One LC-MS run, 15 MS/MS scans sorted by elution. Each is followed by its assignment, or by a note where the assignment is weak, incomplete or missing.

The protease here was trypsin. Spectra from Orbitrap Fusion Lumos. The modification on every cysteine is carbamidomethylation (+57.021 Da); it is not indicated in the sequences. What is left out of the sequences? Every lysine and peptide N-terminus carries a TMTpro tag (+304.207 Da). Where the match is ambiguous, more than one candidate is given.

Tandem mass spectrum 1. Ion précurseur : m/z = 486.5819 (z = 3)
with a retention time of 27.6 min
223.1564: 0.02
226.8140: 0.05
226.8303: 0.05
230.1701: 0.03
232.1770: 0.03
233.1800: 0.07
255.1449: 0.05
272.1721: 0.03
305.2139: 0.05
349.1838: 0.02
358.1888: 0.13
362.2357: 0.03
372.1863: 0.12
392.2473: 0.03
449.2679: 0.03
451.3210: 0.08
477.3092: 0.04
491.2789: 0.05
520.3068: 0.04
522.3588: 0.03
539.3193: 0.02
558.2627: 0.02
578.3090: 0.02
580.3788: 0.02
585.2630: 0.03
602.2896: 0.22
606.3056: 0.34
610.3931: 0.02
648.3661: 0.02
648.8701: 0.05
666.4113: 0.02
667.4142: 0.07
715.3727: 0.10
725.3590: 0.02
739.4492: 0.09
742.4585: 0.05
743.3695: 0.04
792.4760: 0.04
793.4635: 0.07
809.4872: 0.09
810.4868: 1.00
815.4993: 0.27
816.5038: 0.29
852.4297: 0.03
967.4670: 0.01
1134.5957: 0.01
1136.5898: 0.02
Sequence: GEDHINN(+0.98)TPR - moderate / GEDHIN(+0.98)NTPR - very weak
Too few site-determining ions to place the modification firmly.
Fragment assignments for the first candidate: {"606.3056": "b3", "602.2896": "y5", "358.1888": "y6++", "372.1863": "b4++", "715.3727": "y6", "305.2139": "cleaved tag", "255.1449": "y2-NH3", "491.2789": "b2", "743.3695": "b4", "272.1721": "y2", "585.2630": "y5-NH3", "852.4297": "y7", "362.2357": "b1", "725.3590": "b4-H2O", "349.1838": "y6-H2O++", "578.3090": "a3", "967.4670": "y8"}

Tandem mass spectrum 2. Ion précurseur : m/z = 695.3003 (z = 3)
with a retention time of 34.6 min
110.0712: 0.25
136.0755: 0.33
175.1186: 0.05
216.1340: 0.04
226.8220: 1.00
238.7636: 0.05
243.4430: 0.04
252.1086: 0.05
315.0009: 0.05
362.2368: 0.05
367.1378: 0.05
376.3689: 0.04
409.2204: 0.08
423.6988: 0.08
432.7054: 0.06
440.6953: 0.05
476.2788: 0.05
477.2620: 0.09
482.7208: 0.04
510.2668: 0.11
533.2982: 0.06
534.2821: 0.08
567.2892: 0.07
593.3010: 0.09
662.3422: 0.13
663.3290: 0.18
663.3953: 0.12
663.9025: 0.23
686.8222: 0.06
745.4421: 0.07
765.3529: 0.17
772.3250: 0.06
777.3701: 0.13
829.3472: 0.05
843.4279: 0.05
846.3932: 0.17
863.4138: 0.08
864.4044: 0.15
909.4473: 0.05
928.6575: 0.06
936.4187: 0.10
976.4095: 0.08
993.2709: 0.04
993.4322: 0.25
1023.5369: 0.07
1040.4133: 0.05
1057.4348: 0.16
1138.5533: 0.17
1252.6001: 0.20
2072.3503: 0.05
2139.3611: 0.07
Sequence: GN(+0.98)GENSYGGNGDM(+15.99)TYAR - moderate / GNGEN(+0.98)SYGGNGDM(+15.99)TYAR - very weak
Too few site-determining ions to place the modification firmly.
Fragment assignments for the first candidate: {"136.0755": "Imm-Y", "993.4322": "y10-CH4SO", "663.3290": "b4", "765.3529": "y7-CH4SO", "846.3932": "b6-H2O", "1057.4348": "y10", "864.4044": "b6", "777.3701": "b5", "510.2668": "y4", "936.4187": "y9-CH4SO", "477.2620": "b2", "593.3010": "y5-CH4SO", "534.2821": "b3", "409.2204": "y3", "772.3250": "y6", "829.3472": "y7", "1040.4133": "y10-NH3", "175.1186": "y1", "362.2368": "b1"}

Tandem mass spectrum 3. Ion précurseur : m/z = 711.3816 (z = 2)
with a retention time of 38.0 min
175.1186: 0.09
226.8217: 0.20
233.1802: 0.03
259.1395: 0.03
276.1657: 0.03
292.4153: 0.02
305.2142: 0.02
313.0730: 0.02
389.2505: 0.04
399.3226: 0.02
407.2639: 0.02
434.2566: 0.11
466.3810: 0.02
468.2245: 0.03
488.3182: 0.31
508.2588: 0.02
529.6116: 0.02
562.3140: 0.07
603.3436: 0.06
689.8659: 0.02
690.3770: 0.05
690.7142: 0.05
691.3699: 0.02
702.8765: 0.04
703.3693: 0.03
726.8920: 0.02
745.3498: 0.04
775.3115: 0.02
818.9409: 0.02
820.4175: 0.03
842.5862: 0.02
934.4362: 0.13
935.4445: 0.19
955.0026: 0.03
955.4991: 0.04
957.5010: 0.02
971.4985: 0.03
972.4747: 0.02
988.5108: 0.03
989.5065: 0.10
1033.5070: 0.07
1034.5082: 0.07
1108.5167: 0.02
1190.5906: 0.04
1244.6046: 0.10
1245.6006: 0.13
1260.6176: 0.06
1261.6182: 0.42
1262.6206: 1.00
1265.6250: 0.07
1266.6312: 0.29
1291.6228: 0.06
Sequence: EQQQ(+0.98)DVITR - strong
Fragment assignments: {"488.3182": "y4", "934.4362": "b5", "434.2566": "b1", "175.1186": "y1", "1034.5082": "b6 iso1", "562.3140": "b2", "1033.5070": "b6", "603.3436": "y5", "690.3770": "b3", "389.2505": "y3", "988.5108": "y8", "259.1395": "y2-NH3", "276.1657": "y2", "305.2142": "cleaved tag"}

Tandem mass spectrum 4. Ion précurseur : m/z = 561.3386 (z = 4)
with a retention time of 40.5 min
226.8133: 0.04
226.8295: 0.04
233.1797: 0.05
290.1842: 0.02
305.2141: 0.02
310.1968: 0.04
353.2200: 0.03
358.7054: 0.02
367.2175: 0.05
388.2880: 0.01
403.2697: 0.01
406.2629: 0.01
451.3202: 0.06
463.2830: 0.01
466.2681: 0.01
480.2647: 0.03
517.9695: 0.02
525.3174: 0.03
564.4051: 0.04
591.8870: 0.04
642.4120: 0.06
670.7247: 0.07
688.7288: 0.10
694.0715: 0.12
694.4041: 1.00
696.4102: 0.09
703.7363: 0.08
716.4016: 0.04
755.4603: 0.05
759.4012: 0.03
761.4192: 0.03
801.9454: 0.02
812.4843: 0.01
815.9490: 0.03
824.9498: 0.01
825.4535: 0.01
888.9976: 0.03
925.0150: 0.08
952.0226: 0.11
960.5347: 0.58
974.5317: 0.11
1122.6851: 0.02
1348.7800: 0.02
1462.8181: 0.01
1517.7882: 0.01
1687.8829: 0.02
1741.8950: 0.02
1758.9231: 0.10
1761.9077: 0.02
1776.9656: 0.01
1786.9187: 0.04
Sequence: TGRNPQ(+0.98)TGKEIK - strong
Fragment assignments: {"451.3202": "y1", "642.4120": "y6++", "367.2175": "b4++", "755.4603": "y8++", "716.4016": "b4-NH3", "310.1968": "b3++", "591.8870": "y5++", "564.4051": "y2", "480.2647": "b6++", "305.2141": "cleaved tag", "358.7054": "b4-NH3++", "812.4843": "y9++", "406.2629": "b1", "463.2830": "b2"}

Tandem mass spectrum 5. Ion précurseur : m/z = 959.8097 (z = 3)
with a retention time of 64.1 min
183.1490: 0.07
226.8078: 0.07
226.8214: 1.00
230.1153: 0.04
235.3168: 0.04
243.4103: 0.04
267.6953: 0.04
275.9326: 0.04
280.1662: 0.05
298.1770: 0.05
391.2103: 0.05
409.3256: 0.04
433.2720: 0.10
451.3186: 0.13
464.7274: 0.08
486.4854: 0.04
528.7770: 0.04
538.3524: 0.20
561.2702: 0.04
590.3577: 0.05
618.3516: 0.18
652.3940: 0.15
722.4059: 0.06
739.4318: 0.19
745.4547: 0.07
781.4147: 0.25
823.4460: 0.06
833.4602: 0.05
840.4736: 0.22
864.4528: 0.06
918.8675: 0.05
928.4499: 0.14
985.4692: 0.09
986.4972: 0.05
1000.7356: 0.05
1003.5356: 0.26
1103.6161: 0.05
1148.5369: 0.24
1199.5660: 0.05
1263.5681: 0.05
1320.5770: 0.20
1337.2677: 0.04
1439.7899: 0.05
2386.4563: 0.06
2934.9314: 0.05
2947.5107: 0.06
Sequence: QGGAYM(+15.99)GYN(+0.98)GPLSASVYTSNSK - strong
Fragment assignments: {"1003.5356": "y6", "781.4147": "b5", "1148.5369": "b8", "840.4736": "y5", "538.3524": "y2", "1320.5770": "b10", "739.4318": "y4", "618.3516": "b4", "652.3940": "y3", "928.4499": "b6", "451.3186": "y1", "433.2720": "b1", "985.4692": "b7", "722.4059": "y4-NH3", "823.4460": "y5-NH3", "864.4528": "b6-CH4SO", "590.3577": "a4", "1263.5681": "b9", "1199.5660": "b9-CH4SO", "280.1662": "PLS-H2O internal", "298.1770": "PLS internal"}

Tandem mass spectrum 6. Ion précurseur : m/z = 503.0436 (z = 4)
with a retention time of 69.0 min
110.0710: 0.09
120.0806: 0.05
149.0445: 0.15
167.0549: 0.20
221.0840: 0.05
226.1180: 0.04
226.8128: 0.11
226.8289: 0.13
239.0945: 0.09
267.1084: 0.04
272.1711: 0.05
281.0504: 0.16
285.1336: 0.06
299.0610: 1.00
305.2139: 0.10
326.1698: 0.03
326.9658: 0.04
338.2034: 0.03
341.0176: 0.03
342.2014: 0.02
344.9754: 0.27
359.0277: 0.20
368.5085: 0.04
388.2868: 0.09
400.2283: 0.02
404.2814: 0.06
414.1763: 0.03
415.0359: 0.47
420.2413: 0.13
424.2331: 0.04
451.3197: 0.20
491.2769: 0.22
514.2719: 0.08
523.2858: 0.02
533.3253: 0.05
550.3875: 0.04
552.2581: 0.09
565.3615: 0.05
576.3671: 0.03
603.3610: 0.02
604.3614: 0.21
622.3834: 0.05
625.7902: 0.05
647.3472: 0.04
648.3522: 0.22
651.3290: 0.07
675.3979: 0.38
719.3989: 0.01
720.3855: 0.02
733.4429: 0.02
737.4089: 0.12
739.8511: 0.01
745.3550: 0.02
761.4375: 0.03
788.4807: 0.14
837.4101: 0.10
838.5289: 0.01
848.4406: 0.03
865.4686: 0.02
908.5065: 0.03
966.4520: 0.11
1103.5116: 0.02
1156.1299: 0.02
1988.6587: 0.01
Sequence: ADIAIIATAQN(+0.98)GNK - strong
Fragment assignments: {"675.3979": "b4", "491.2769": "b2", "604.3614": "b3", "451.3197": "y1", "788.4807": "b5", "737.4089": "y4", "305.2139": "cleaved tag", "622.3834": "y3", "565.3615": "y2", "576.3671": "a3", "848.4406": "y5-NH3", "720.3855": "y4-NH3", "865.4686": "y5", "719.3989": "y4-H2O"}

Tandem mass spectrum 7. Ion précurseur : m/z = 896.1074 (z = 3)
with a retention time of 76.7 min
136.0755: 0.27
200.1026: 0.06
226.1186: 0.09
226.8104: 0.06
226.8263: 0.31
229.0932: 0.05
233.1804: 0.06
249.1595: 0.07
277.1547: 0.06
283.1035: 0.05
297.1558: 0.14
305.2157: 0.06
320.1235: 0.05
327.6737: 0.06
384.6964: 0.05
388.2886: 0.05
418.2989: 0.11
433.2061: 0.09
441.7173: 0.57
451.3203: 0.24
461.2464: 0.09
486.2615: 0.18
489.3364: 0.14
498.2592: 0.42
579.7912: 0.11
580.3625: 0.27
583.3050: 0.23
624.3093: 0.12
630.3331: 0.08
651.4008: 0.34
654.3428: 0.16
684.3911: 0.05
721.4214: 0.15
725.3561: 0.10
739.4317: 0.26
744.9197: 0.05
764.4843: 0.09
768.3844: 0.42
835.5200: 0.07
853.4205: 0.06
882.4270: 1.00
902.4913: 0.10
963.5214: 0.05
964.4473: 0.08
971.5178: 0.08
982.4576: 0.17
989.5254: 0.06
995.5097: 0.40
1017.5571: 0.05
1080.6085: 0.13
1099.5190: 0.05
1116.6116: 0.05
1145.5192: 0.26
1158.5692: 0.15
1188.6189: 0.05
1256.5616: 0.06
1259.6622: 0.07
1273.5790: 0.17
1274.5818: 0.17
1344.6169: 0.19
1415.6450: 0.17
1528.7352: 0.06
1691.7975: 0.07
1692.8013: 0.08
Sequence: YDANNIYLAAQYT(+27.99)QTYNATR - strong
Fragment assignments: {"882.4270": "b5", "768.3844": "b4", "995.5097": "b6", "136.0755": "Imm-Y", "1145.5192": "y9", "583.3050": "b2", "1344.6169": "y11", "1415.6450": "y12", "1274.5818": "y10 iso1", "1273.5790": "y10", "982.4576": "y8", "654.3428": "b3", "1158.5692": "b7", "624.3093": "y5", "725.3561": "y6", "461.2464": "y4", "964.4473": "y8-H2O", "1692.8013": "y14 iso1", "249.1595": "IY-CO internal", "1691.7975": "y14", "1528.7352": "y13", "305.2157": "cleaved tag", "853.4205": "y7", "1256.5616": "y10-NH3", "200.1026": "AQ internal", "277.1547": "IY internal", "229.0932": "NN internal"}

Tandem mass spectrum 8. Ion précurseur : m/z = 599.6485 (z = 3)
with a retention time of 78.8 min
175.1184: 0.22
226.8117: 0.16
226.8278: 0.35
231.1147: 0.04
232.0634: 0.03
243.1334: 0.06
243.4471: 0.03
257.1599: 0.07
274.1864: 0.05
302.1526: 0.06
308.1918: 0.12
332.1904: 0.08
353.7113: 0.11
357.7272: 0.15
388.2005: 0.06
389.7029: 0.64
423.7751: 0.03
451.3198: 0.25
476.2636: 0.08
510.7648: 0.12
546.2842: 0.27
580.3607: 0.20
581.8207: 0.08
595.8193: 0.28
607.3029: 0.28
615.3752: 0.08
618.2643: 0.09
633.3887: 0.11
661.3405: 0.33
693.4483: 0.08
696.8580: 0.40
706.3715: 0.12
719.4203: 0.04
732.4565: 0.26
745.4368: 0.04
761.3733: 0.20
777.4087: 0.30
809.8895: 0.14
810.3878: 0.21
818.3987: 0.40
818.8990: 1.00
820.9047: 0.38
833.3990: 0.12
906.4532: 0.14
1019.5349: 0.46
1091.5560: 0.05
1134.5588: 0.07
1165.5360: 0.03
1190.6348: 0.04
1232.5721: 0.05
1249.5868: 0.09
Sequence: SRDDLQ(+0.98)AVMAMVR - very strong
Fragment assignments: {"389.7029": "b4++", "1019.5349": "y9", "696.8580": "b10++", "661.3405": "b9++", "777.4087": "y7", "595.8193": "b8++", "607.3029": "y5", "546.2842": "b7++", "175.1184": "y1", "761.3733": "b4-NH3", "906.4532": "y8", "510.7648": "b6++", "706.3715": "y6", "1249.5868": "y11", "332.1904": "b3++", "476.2636": "y4", "1134.5588": "y10", "257.1599": "y2-NH3", "302.1526": "AVM internal", "243.1334": "LQ(+0.98) internal", "388.2005": "y3-NH3", "274.1864": "y2", "1091.5560": "b7", "1232.5721": "y11-NH3", "1190.6348": "b8", "231.1147": "VM internal"}

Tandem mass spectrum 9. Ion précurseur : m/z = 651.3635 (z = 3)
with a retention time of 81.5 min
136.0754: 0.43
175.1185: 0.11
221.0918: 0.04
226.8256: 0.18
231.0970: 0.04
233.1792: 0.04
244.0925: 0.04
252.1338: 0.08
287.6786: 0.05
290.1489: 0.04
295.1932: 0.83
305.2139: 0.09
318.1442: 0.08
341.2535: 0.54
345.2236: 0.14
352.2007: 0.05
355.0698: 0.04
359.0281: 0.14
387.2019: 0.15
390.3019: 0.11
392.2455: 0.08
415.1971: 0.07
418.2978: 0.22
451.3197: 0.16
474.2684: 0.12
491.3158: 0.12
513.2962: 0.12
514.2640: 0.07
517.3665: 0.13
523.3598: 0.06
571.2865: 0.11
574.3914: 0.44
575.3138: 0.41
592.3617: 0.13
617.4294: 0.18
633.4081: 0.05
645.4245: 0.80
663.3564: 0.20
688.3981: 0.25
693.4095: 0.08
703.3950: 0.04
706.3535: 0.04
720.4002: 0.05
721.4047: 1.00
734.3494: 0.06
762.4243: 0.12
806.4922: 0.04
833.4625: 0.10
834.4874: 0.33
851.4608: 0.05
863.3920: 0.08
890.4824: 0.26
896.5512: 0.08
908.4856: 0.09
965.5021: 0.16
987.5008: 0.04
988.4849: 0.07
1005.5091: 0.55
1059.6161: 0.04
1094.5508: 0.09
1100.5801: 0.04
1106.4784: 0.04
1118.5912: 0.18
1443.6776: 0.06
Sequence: SVTEILN(+0.98)GAVNQVFR - strong
Fragment assignments: {"721.4047": "b4", "1005.5091": "y9", "834.4874": "b5", "890.4824": "y8", "663.3564": "y5", "1118.5912": "y10", "592.3617": "b3", "491.3158": "b2", "762.4243": "y6", "175.1185": "y1", "833.4625": "y7", "305.2139": "cleaved tag", "693.4095": "a4", "392.2455": "b1", "988.4849": "y9-NH3", "703.3950": "b4-H2O", "244.0925": "N(+0.98)GA internal", "806.4922": "a5"}

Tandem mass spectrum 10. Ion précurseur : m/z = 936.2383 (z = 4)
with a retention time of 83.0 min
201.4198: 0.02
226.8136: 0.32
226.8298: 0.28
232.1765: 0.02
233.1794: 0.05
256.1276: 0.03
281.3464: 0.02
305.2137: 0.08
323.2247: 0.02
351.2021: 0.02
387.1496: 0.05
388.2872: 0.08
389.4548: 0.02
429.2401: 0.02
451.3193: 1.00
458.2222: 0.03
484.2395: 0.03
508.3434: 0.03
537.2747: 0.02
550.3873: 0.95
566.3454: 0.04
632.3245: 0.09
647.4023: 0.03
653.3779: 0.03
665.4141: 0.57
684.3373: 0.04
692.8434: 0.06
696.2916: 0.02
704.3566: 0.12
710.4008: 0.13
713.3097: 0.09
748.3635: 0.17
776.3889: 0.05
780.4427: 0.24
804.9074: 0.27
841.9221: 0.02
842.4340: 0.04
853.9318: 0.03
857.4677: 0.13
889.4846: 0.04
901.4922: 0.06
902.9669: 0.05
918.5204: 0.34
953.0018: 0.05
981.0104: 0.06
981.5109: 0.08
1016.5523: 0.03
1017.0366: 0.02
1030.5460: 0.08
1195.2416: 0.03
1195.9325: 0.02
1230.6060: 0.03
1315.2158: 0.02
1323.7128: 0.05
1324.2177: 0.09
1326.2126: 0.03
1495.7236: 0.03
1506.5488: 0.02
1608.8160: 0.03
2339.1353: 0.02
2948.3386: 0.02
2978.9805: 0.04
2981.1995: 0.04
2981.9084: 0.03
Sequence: GAHALW(+31.99)EEHQIPVVGVPGTIDNDIFGSDK - very weak
Fragment assignments: {"451.3193": "y1", "804.9074": "b11++", "748.3635": "b10++", "857.4677": "y5", "710.4008": "y4", "981.5109": "b15++ iso1", "305.2137": "cleaved tag", "1030.5460": "b16++", "981.0104": "b15++", "902.9669": "b13++", "684.3373": "b9++", "566.3454": "y2", "484.2395": "PGTID internal", "653.3779": "y3", "256.1276": "PGT internal", "1230.6060": "b8", "1495.7236": "b10", "1608.8160": "b11", "429.2401": "y5++", "841.9221": "y13++"}

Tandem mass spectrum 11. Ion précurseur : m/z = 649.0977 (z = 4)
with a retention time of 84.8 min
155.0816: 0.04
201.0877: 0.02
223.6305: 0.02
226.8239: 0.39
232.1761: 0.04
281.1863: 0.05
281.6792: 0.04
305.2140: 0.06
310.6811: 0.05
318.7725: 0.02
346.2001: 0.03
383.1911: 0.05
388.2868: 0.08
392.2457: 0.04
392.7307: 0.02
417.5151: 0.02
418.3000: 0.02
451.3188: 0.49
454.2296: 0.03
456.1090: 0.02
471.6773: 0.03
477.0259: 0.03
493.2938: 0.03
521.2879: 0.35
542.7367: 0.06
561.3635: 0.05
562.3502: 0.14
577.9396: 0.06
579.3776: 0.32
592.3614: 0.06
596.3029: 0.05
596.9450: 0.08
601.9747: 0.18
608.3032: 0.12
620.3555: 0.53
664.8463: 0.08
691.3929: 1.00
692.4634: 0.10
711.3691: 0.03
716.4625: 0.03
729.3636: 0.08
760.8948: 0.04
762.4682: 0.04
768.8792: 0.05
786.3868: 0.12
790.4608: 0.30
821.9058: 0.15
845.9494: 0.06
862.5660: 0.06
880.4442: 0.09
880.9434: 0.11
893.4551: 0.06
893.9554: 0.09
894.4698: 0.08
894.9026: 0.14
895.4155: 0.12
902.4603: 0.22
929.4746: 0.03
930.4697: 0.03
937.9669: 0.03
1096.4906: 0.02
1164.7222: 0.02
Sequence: SEVAVPGIDASTFDGIIQK and a calcium ion in place of two protons (+37.947 Da), position not fixed by the fragments - strong
Fragment assignments: {"691.3929": "b4", "620.3555": "b3", "451.3188": "y1", "521.2879": "b2", "579.3776": "y2", "790.4608": "b5", "902.4603": "y14++", "562.3502": "y2-NH3", "692.4634": "y3", "893.9554": "y14-H2O++ iso1", "305.2140": "cleaved tag", "862.5660": "y5", "893.4551": "y14-H2O++", "592.3614": "a3", "561.3635": "y2-H2O", "383.1911": "PGID internal", "768.8792": "y11++", "281.6792": "y2-NH3++", "155.0816": "PG internal", "392.2457": "b1", "762.4682": "a5", "711.3691": "y10++", "454.2296": "PGIDA internal", "493.2938": "a2"}

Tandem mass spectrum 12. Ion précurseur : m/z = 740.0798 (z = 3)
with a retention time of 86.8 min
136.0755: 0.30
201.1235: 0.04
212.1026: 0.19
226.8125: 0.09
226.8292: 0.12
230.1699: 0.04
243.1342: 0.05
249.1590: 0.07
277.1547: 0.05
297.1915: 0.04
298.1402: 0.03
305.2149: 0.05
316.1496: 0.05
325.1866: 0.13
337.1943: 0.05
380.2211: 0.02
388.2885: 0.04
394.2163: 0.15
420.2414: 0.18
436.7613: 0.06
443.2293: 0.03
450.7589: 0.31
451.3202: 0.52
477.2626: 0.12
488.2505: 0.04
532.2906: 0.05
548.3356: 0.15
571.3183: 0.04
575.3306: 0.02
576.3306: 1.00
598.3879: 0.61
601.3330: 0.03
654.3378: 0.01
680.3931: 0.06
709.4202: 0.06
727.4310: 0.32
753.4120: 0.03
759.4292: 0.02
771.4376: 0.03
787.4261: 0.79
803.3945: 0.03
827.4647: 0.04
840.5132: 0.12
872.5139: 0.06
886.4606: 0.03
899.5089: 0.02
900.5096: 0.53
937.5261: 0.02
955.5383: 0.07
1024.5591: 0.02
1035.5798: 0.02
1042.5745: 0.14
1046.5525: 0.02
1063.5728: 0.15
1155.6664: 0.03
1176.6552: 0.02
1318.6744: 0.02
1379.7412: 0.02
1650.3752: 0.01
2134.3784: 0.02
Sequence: N(+0.98)GVPNLYLSDLEFK - very strong
Fragment assignments: {"576.3306": "b3", "787.4261": "b5", "598.3879": "y2", "900.5096": "b6", "451.3202": "y1", "727.4310": "y3", "136.0755": "Imm-Y", "212.1026": "PN internal", "420.2414": "b1", "1063.5728": "b7", "548.3356": "a3", "1042.5745": "y6", "325.1866": "PNL internal", "477.2626": "b2", "840.5132": "y4", "955.5383": "y5", "249.1590": "LY-CO internal", "872.5139": "a6", "709.4202": "y3-H2O", "243.1342": "LE internal", "316.1496": "LSD internal", "277.1547": "LY internal", "305.2149": "cleaved tag", "201.1235": "LS internal", "488.2505": "PNLY internal", "298.1402": "LSD-H2O internal", "1155.6664": "y7", "601.3330": "PNLYL internal", "1046.5525": "b7-NH3", "1035.5798": "a7", "759.4292": "a5", "1176.6552": "b8", "937.5261": "y5-H2O", "1024.5591": "y6-H2O"}

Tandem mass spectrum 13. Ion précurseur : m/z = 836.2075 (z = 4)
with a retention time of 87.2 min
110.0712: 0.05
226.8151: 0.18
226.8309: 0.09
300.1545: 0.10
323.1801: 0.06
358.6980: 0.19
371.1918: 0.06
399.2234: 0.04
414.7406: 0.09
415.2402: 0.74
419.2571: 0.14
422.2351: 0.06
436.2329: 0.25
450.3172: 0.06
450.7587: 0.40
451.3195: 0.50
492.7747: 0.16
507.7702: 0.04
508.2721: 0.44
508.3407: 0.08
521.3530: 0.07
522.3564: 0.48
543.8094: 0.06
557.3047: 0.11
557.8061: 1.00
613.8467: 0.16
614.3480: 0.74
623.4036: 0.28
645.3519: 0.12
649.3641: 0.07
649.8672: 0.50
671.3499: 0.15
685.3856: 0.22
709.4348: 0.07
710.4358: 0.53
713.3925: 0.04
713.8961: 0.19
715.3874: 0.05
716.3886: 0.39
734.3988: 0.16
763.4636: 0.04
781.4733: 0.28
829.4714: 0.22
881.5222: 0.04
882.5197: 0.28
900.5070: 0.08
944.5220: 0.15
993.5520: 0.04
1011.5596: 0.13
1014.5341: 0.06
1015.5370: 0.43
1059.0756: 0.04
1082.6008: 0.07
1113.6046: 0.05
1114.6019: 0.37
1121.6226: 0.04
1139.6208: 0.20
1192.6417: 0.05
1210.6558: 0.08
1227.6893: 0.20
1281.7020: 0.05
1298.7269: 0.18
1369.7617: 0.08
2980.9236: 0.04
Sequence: GEATAHLIEDIPTGIYTIPEISSVGK + a sodium ion in place of a proton (+21.982 Da) (site open) - weak
Fragment assignments: {"451.3195": "y1", "716.3886": "b5-H2O", "1114.6019": "parent+++", "781.4733": "y5", "436.2329": "b6++", "734.3988": "b5", "492.7747": "b7++", "671.3499": "b10++", "944.5220": "y15++", "645.3519": "b4-H2O", "508.3407": "y2", "110.0712": "Imm-H", "763.4636": "y5-H2O"}

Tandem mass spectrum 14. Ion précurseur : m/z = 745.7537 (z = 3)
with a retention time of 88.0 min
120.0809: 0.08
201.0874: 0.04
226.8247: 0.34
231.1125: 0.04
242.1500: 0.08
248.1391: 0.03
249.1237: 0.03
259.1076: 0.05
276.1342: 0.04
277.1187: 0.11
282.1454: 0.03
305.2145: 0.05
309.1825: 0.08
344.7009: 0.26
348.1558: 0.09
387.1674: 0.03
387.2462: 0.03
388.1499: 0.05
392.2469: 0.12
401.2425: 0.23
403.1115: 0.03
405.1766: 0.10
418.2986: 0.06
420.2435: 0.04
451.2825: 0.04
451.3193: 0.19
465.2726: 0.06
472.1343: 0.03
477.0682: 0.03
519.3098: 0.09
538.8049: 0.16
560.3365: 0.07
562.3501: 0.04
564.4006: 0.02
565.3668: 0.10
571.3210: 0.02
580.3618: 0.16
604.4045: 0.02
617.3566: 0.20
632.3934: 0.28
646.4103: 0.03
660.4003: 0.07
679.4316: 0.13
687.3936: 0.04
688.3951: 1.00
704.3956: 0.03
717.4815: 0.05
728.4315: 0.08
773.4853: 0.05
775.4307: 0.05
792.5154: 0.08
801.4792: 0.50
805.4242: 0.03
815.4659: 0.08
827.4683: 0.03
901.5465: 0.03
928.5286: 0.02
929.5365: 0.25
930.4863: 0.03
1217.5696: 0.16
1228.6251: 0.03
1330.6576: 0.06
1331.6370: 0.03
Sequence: IFYSN(+0.98)GDDLLLVEK - very strong
Fragment assignments: {"451.3193": "y1", "1217.5696": "b8", "580.3618": "y2", "679.4316": "y3", "565.3668": "b2", "728.4315": "b3", "815.4659": "b4", "792.5154": "y4", "120.0809": "Imm-F", "418.2986": "b1", "1330.6576": "b9", "305.2145": "cleaved tag", "562.3501": "y2-H2O", "930.4863": "b5"}

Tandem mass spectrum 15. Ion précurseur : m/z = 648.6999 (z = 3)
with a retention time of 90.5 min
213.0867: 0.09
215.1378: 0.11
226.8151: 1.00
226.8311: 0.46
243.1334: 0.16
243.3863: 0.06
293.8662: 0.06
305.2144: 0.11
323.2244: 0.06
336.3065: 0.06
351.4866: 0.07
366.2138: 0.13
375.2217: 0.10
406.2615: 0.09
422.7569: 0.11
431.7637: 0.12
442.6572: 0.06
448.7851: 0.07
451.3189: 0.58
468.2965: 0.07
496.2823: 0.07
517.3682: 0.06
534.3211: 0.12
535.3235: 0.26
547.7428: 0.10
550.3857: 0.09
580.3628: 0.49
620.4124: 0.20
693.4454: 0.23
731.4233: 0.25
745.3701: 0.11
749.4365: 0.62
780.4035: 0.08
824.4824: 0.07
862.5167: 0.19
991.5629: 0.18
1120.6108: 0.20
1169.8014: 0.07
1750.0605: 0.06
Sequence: TLETLEEMLEK - very strong
Fragment assignments: {"749.4365": "b4", "451.3189": "y1", "580.3628": "y2", "731.4233": "b4-H2O", "693.4454": "y3", "1120.6108": "b7", "862.5167": "b5", "991.5629": "b6", "243.1334": "LE internal", "305.2144": "cleaved tag", "215.1378": "TL internal", "406.2615": "b1", "824.4824": "y4"}